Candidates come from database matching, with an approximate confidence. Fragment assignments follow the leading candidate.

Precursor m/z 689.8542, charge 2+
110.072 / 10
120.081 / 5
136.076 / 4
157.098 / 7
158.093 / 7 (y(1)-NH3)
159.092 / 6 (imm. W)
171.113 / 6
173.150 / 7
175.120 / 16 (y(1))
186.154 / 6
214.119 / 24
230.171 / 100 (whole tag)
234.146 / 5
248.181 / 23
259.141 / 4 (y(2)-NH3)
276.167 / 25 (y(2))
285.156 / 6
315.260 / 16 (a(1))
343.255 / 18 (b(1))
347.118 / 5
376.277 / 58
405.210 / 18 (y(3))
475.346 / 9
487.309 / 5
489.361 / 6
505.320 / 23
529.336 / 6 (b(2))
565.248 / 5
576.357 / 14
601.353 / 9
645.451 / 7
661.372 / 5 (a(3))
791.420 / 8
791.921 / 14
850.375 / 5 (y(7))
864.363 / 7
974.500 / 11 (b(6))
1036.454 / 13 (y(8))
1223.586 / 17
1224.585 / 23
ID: [TMT6plex]-IWC[Carbamidomethyl]LGN[Deamidated]ETR
Conf.: secure
Elemental formula: C57[13C]4H96N15[15N]O18S; Calculated mass: 1377.6914 Da; Precursor error: +1.8 ppm; Source protein: Roundabout homolog 2 (Robo2, Q7TPD3); Protein's organism: Mus musculus; Residues whose order the peaks leave open: C3-N6

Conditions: Material from Mus musculus was analysed. Experimental condition: strain: C57BL/6J; material: pancreatic islets.